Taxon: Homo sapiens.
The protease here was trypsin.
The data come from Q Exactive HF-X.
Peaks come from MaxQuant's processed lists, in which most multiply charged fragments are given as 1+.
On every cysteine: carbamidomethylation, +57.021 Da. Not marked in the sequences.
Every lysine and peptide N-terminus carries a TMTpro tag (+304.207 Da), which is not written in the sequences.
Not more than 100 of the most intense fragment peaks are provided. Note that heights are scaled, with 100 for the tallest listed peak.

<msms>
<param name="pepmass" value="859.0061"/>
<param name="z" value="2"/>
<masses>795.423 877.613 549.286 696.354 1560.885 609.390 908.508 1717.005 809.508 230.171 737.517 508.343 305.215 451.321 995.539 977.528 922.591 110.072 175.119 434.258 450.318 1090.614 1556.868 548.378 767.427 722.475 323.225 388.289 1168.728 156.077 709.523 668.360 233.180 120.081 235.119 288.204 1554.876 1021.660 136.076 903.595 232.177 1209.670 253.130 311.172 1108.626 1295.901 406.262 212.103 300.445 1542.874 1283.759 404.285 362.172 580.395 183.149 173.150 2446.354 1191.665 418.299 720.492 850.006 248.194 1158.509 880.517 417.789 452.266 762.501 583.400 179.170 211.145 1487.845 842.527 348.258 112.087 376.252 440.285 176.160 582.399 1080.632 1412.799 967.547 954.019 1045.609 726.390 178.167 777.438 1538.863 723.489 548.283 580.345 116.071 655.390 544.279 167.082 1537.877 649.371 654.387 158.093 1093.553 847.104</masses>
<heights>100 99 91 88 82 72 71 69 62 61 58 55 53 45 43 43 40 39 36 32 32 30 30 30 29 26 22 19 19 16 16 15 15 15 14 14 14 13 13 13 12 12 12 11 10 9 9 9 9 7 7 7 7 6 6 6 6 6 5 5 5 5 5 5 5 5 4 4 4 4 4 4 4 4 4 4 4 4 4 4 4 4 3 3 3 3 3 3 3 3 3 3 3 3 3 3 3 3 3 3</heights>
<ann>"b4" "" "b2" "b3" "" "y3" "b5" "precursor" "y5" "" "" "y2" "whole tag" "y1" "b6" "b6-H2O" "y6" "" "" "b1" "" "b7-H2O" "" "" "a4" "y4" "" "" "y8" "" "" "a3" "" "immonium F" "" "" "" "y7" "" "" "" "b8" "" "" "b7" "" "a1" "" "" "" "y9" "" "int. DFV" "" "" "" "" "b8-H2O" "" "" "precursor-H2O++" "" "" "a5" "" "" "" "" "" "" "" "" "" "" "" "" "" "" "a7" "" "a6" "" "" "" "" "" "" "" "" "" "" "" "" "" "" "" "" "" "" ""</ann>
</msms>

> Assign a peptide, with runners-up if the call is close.
EDFVLSITGK
Certainty: 99%
Other contenders: none close

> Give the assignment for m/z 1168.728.
What appears at m/z 1168.728 is y8, namely the last 8 residues (FVLSITGK), charge 1+.

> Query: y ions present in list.
y1, y2, y3, y4, y5, y6, y7, y8 and y9.